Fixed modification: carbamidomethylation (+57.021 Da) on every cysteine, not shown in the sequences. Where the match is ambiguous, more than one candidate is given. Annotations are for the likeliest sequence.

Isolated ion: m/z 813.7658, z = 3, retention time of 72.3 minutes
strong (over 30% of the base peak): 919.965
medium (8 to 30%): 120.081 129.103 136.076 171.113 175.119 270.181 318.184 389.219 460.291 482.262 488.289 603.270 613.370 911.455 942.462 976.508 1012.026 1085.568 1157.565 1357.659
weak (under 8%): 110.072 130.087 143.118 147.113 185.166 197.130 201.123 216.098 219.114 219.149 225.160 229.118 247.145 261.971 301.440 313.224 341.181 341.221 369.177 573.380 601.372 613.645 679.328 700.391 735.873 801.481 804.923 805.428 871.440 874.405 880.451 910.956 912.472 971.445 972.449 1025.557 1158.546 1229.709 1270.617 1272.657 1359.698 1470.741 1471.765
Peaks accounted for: {"120.081": "F immonium", "143.118": "a2", "171.113": "b2", "175.119": "y1", "201.123": "internal LS", "216.098": "internal SQ", "219.114": "internal FA", "219.149": "internal VF-CO", "247.145": "internal VF", "270.181": "b3", "318.184": "internal VFA", "369.177": "internal PDGV", "460.291": "a5", "482.262": "internal PDGVL", "488.289": "b5", "573.380": "a6", "601.372": "b6", "603.270": "y5", "679.328": "y12++", "735.873": "y13++", "804.923": "y15-H2O++", "805.428": "y15-H2O++ iso1", "871.440": "y16++", "910.956": "y17-H2O++", "911.455": "y17-NH3++", "919.965": "y17++", "942.462": "y8", "976.508": "y18++", "1012.026": "y19++", "1085.568": "y20++", "1157.565": "y10", "1270.617": "y11", "1357.659": "y12", "1470.741": "y13"}
Possible identities:
* GLVFAIPDGVLSLSQKPNPGNCR: secure, 99%
Modified residues: only the fixed ones | Molecular formula: C107H175N31O32S | Error: +0.6 ppm | Matched intensity: 71% | Bonds covered: 13 of 22 | From protein: Basement membrane-specific heparan sulfate proteoglycan core protein isoform X6 (hspg2, A0A8M9PWW1) | Position in protein: 478-500 | Order not fixed by the main ion series: G1-L2, D8-V10, S14-Q15, K16-N18, P19-C22

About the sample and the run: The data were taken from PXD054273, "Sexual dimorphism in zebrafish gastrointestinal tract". The sample derives from Danio rerio. Conditions of this sample: material: gastrointestinal tract. The digestion used trypsin. Fragmentation was carried out by HCD, with Q Exactive HF as the instrument.